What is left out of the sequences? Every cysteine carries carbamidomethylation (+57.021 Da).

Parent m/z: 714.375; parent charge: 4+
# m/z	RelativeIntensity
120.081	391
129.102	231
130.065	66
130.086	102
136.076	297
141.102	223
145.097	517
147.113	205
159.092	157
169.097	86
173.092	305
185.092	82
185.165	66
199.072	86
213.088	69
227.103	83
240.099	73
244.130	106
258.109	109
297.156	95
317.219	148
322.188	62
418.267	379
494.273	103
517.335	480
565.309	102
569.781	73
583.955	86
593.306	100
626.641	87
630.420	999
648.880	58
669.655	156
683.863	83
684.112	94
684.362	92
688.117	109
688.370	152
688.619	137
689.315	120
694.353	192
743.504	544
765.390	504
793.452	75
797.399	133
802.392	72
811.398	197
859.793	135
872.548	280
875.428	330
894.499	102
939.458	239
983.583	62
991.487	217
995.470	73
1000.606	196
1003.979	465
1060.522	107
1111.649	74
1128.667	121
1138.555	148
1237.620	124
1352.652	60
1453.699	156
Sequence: FAPIHADAPPFVEM[+15.9949]SVEQEILVTGIK, 0.90
Modifications: oxidation on M14; Calculated monoisotopic mass: 2853.4623 Da; Explained intensity: 36%; Precursor neutral mass: 2853.471 Da; Order not shown by the fragments: F1-E17, G24-I25
Interpreted peaks: [(147.113, "y1+"), (317.219, "y3+"), (418.267, "y4+"), (517.335, "y5+"), (630.420, "y6+"), (743.504, "y7+"), (872.548, "y8+"), (1000.606, "y9+"), (129.102, "y1-H2O+"), (130.086, "y1-NH3+"), (983.583, "y9-NH3+"), (258.109, "ADA internal"), (322.188, "IHA internal"), (120.081, "Imm-F")]

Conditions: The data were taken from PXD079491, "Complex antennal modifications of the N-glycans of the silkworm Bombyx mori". Species sampled: Bombyx mori. Sample details: extract: HILIC glycopeptide enrichment, trypsin in-solution digest. Protease for the digest: trypsin. These are HCD spectra acquired on Q Exactive HF.